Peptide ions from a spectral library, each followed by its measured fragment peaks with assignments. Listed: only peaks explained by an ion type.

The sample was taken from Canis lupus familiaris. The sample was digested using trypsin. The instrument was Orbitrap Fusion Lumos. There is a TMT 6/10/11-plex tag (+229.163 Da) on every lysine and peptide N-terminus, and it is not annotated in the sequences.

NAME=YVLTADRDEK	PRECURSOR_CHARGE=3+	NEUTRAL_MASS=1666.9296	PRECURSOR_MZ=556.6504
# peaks
(136.076 7) imm. Y
(230.171 100) tag ion
(376.277 23) y1+
(388.728 17) y4++
(393.235 7) b1+
(492.306 12) b2+
(505.321 16) y2+
(524.798 9) b7++
(605.386 11) b3+
(620.346 11) y3+
(638.361 9) y9++
(962.510 9) y6+
Confidence in the match: 0.99

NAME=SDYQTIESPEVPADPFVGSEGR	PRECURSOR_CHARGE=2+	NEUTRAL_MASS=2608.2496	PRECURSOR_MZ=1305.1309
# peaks
(175.119 3) y1+
(217.133 3) internal-PF-CO
(230.170 9) tag ion
(232.140 7) y2+
(245.128 4) internal-PF
(284.124 3) internal-PAD
(289.208 2) a1+
(317.202 3) b1+
(344.196 2) internal-PFV
(432.229 24) b2+
(488.209 2) y5-NH3+
(505.238 5) y5+
(595.294 8) b3+
(695.357 7) a4+
(723.352 19) b4+
(796.404 3) a5+
(806.392 8) b5-H2O+
(824.401 20) b5+
(830.412 2) y8-H2O+
(848.427 100) y8+
(909.490 6) a6+
(919.470 5) b6-H2O+
(937.487 9) b6+
(1038.526 2) a7+
(1066.527 15) b7+
(1125.558 2) a8+
(1131.546 6) y11+
(1135.548 3) b8-H2O+
(1153.561 9) b8+
(1230.619 2) y12+
(1379.651 5) b10+
(1456.713 5) y14+
(1478.733 3) b11+
(1543.744 3) y15+
Confidence in the match: 0.99

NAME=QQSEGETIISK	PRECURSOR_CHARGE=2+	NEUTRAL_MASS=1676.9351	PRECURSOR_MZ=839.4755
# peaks
(230.170 100) tag ion
(330.234 19) a1+
(358.228 45) b1+
(376.275 37) y1+
(463.307 37) y2+
(486.287 31) b2+
(573.317 14) b3+
(576.392 20) y3+
(689.477 20) y4+
(790.525 18) y5+
(888.428 30) b6+
(976.589 12) y7+
(989.473 25) b7+
(1084.556 11) b8-H2O+
(1102.557 28) b8+
(1192.662 15) y9+
(1215.644 23) b9+
Confidence in the match: 0.99

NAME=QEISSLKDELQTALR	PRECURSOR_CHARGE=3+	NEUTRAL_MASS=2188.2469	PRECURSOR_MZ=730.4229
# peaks
(175.118 57) y1+
(230.169 100) tag ion
(271.177 25) y2-NH3+
(330.233 21) a1+
(358.228 55) b1+
(487.270 63) b2+
(687.384 16) b4+
(701.427 22) y6+
(774.422 16) b5+
(801.455 50) b10++
(830.472 67) y7+
(951.528 24) b13++
(1359.786 61) b8+
(1488.827 95) b9+
(1589.905 24) y12+
(1701.965 32) a11+
(1729.968 51) b11+
(1813.010 18) b12-H2O+
(1831.015 32) b12+
Confidence in the match: 0.99